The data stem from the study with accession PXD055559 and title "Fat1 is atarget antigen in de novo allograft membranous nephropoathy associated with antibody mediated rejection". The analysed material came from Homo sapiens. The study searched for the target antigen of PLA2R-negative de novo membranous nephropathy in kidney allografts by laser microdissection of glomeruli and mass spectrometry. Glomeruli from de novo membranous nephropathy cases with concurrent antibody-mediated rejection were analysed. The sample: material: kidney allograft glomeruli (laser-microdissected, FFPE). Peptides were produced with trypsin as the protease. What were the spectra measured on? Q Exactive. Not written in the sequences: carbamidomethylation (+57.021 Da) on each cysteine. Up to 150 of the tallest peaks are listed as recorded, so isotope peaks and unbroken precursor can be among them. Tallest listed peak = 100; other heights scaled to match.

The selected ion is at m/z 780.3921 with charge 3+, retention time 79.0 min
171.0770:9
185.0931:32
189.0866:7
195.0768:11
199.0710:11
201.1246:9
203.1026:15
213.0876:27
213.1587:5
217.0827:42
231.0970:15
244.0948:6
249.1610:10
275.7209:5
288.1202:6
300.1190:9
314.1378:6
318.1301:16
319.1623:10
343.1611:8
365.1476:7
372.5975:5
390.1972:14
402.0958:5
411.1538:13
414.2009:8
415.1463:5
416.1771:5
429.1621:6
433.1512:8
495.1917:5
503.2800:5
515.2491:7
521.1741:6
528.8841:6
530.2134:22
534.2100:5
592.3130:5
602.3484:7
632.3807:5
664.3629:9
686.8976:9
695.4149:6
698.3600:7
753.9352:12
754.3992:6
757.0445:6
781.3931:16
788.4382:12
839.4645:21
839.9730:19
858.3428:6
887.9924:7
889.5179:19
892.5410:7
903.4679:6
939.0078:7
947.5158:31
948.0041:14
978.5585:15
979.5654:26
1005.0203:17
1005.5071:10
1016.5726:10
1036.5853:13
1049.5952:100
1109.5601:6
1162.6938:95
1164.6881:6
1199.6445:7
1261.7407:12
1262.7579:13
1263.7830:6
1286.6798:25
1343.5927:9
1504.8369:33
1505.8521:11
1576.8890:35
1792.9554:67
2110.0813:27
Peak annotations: 203.1026 -> a2 | 213.0876 -> b2-H2O | 231.0970 -> b2 | 288.1202 -> internal-DTA | 300.1190 -> internal-TTD-H2O | 314.1378 -> b3-H2O | 318.1301 -> internal-TTD | 319.1623 -> y3 | 343.1611 -> internal-DQV | 390.1972 -> y4 | 416.1771 -> internal-TADQ | 429.1621 -> b4-H2O | 503.2800 -> y5 | 530.2134 -> b5-H2O | 602.3484 -> y6 | 686.8976 -> y13-NH3++ | 788.4382 -> y15++ | 978.5585 -> y9 | 1049.5952 -> y10 | 1261.7407 -> y12 | 1343.5927 -> b13-H2O | 1504.8369 -> y14 | 1505.8521 -> y14 iso1
Interpretation: ETTDTDTADQVIASFK(me)VLAGDK - 85%; else none of these - 15%
Mods: methylation on K16
Molecular formula: C100H163N25O39
Theoretical neutral mass: 2338.1540 Da
Explained intensity: 32%
Cleavages seen: 10 of 21
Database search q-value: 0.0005
Protein match: Alpha-actinin-4 (ACTN4, O43707)
Taxon: Homo sapiens
Order not fixed by the main ion series: E1-T2, T3-T7, D9-Q10, V11-I12, S14-K16, G20-K22